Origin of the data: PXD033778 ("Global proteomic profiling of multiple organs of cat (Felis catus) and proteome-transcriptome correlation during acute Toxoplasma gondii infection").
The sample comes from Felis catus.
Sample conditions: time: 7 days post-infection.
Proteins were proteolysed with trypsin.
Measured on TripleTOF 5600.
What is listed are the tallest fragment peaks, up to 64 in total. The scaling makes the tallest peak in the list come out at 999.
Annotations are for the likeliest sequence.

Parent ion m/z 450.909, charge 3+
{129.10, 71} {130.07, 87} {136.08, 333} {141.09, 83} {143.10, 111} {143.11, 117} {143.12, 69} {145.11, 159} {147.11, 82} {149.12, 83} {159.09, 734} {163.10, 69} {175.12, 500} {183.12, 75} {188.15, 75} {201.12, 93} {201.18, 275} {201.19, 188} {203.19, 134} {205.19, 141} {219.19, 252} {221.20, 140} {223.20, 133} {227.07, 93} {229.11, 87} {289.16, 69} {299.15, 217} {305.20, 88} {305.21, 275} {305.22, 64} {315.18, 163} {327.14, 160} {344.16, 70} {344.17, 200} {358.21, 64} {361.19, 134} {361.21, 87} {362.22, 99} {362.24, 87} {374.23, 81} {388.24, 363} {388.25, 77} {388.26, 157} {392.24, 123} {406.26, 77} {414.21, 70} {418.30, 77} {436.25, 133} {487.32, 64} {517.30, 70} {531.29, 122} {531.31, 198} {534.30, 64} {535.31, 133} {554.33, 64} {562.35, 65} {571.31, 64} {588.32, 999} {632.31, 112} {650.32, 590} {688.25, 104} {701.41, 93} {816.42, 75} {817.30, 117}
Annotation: y1 +R = 175.12 | y2 +W = 361.19 | y4 +GL = 531.31 | y5 +G = 588.32 | y6 +I = 701.41 | b1 +[+304.2054]-T = 406.26 | b2 +E = 535.31 | b3 +D = 650.32 | y2-NH3 = 344.17 | y5-NH3 = 571.31 | b2-H2O = 517.30 | b3-H2O = 632.31 | GGLW internal = 414.21 | W immonium = 159.09
Top candidate: [+304.2054]-TEDIGGLWR [99%]
Mods: an iTRAQ 8-plex tag on the N-terminus; Chemical formula: C53[13C]7H95N16[15N]O18; Share of listed intensity explained: 40%; Taxon: Felis catus; Residues whose order the peaks leave open: G6-L7